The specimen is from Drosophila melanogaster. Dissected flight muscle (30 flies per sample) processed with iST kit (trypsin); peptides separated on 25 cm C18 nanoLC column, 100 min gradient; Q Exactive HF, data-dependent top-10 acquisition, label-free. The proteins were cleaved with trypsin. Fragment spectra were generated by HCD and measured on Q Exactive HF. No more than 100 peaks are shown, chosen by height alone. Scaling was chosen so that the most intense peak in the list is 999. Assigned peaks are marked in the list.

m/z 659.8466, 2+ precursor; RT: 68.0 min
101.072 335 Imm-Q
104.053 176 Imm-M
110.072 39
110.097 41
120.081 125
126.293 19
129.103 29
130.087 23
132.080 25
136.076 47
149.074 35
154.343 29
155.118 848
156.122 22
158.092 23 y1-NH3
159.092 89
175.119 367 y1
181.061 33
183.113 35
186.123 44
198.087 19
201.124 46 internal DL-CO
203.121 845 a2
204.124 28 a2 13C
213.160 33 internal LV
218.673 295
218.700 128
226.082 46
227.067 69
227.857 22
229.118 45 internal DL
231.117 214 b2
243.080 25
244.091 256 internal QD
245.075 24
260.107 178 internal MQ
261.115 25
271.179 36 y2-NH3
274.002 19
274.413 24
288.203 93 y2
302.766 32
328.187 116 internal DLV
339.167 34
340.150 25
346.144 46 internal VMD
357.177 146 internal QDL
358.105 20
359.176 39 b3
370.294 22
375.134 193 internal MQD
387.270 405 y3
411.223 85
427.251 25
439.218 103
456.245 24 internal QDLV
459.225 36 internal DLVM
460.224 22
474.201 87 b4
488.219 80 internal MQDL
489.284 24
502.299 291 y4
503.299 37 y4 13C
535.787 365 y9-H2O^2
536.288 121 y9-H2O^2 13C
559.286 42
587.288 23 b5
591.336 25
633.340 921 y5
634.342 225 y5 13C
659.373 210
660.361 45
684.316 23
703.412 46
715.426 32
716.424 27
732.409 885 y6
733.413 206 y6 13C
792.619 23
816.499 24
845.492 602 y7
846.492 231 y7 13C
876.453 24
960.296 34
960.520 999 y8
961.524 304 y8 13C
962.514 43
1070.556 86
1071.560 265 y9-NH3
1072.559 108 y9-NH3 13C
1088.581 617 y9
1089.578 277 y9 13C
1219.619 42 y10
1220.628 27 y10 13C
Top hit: VMQDLVMDVLR
How sure: high
Molecular formula: C56H99N15O17S2; Monoisotopic mass: 1317.6785 Da; Protein match: Coatomer subunit beta (betaCOP, P45437); Location: 315-325; Stretches of unproven order: none